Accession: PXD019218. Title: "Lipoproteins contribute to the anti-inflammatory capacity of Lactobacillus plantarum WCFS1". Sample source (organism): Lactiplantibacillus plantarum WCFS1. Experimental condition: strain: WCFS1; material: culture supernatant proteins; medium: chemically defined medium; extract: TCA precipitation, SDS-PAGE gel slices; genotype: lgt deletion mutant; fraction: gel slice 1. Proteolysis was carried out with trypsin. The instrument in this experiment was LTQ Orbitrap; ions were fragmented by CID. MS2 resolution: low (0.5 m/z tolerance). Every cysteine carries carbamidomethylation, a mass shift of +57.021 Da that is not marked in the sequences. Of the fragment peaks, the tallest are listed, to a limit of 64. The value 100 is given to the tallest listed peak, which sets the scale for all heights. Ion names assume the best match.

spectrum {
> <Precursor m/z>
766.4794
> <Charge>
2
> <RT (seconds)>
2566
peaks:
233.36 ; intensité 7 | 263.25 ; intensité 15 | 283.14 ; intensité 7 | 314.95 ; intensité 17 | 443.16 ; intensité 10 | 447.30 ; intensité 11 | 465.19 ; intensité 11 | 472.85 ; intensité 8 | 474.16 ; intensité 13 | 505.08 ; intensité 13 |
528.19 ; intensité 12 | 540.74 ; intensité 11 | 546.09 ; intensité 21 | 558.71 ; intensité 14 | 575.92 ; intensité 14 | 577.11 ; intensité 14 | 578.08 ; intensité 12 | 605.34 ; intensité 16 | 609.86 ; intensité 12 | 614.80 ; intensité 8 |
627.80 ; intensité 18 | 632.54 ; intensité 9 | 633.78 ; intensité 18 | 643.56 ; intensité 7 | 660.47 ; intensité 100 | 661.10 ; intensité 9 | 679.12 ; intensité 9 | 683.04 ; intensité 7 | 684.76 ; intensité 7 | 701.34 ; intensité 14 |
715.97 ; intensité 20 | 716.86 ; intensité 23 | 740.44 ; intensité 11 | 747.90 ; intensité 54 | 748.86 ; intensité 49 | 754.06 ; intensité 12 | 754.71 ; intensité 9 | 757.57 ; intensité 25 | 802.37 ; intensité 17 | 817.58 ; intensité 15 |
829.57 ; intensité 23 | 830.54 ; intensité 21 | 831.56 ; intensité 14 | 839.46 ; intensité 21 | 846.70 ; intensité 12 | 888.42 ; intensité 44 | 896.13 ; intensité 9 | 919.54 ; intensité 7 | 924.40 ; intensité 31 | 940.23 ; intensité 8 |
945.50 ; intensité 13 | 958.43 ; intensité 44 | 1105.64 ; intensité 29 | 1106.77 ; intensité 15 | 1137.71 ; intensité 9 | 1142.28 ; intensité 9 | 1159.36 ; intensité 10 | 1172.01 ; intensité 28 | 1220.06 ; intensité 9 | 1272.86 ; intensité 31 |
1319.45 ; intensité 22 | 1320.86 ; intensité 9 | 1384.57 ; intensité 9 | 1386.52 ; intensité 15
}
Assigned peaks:
* 474.16 = y4
* 958.43 = y9
* 1105.64 = y10
* 609.86 = y11²⁺
* 660.47 = y12²⁺
* 716.86 = y13²⁺
* 817.58 = b7
* 888.42 = b8
* 945.50 = b9
* 1272.86 = b12
* 757.57 = p-H2O²⁺
* 1106.77 = y10 iso1
Putative peptide: VLTLFKDAGLITLK (99%)
Precursor error: +3.7 ppm | Share of listed intensity explained: 33% | Bonds covered: 10 of 13 | Measured neutral mass: 1530.944 Da | Stretches of unproven order: K6-D7, I11-T12, L13-K14